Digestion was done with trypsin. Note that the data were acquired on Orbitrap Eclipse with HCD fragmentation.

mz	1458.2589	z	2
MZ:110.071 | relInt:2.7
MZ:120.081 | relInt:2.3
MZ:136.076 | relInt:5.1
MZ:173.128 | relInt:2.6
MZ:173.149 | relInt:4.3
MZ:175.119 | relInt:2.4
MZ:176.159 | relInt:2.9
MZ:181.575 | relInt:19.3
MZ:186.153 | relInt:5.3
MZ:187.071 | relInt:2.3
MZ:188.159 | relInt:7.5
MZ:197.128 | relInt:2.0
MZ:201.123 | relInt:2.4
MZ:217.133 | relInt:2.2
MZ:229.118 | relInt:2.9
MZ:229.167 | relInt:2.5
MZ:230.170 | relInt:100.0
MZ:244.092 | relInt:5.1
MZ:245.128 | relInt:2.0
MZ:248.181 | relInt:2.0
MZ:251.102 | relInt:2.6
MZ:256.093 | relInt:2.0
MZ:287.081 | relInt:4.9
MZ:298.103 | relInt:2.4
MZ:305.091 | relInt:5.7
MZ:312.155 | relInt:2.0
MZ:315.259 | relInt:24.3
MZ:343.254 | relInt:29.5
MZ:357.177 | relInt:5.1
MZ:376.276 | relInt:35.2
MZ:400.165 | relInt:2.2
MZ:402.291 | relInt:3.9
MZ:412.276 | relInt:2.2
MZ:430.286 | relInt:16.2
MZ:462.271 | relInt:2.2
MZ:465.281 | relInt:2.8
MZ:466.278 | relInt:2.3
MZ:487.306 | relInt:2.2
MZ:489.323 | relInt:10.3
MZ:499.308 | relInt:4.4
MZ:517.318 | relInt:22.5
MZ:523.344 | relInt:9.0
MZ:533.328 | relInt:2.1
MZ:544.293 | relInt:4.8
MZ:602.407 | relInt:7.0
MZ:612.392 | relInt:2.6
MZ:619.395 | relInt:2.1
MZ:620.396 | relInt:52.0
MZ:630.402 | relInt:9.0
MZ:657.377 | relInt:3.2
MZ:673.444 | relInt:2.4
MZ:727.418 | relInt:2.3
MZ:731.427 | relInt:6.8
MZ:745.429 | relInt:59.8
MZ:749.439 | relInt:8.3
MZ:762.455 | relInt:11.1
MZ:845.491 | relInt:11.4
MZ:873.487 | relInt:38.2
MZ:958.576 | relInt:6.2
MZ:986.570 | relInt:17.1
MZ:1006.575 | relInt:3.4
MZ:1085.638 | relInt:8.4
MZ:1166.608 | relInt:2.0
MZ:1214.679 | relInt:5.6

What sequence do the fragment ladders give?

Neutral precursor mass: 2914.503 Da, from m/z 1458.2589 at charge 2+.

For the y series, read from the C-terminus and start from water plus a proton (19.018):
y1 376.276: +357.258 = K(+229.16)
y2 523.344: +147.068 = F
y3 620.396: +97.052 = P
y4 749.439: +129.043 = E
y(n) 1006.575: +257.136 = possibly A + W, or R + T
y(n) 1166.608: +160.033 = C(+57.02)
Intact peptide (MH+) less the final y ion: 1748.90 = an unresolved gap

b series read N-terminus first; origin at a proton (1.007):
b1 343.254: +342.247 = L/I with the terminal +229.16
b2 430.286: +87.032 = S
b3 517.318: +87.032 = S
b4 630.402: +113.084 = L/I
b5 745.429: +115.027 = D
b6 873.487: +128.058 = Q
b7 986.570: +113.083 = L/I
b8 1085.638: +99.068 = V
b9 1214.679: +129.041 = E

Joining the ladders at b 1214.679 and y 1166.608: 535.23 = an unresolved gap

The steps fix [TMT6plex]-LSSLDQLVE[gap 535.23]C[Carbamidomethyl][gap 257.136]EPFK[TMT6plex], where a mass stands for residues that they leave open. L is written for L/I.

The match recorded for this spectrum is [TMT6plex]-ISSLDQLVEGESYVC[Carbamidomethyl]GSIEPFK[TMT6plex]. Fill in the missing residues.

GESYV weighs 535.228, for the gap of 535.23.
GSI weighs 257.138, for the gap of 257.136.
Its calculated mass is 2914.504 Da, and the precursor gives 2914.503.

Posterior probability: 0.99
Peak identities: 376.28 (y1+ +K[TMT6plex]), 523.34 (y2+ +F), 620.40 (y3+ +P), 749.44 (y4+ +E), 1006.58 (y7+ +GSI), 1166.61 (y8+ +C[Carbamidomethyl]), 343.25 (b1+ +[TMT6plex]-I), 430.29 (b2+ +S), 517.32 (b3+ +S), 630.40 (b4+ +L), 745.43 (b5+ +D), 873.49 (b6+ +Q), 986.57 (b7+ +L), 1085.64 (b8+ +V), 1214.68 (b9+ +E), 731.43 (y4-H2O+), 845.49 (y5-NH3+), 412.28 (b2-H2O+), 499.31 (b3-H2O+), 612.39 (b4-H2O+), 727.42 (b5-H2O+), 315.26 (a1+), 402.29 (a2+), 489.32 (a3+), 602.41 (a4+), 958.58 (a7+), 173.13 (internal-SL-CO), 187.07 (internal-EG), 201.12 (internal-SL), 217.13 (internal-PF-CO), 229.12 (internal-LD), 244.09 (internal-DQ), 245.13 (internal-PF), 251.10 (internal-SY), 287.08 (internal-C[Carbamidomethyl]GS-H2O), 305.09 (internal-C[Carbamidomethyl]GS), 357.18 (internal-LDQ), 120.08 (imm(F)), 136.08 (imm(Y)), 230.17 (cleaved tag)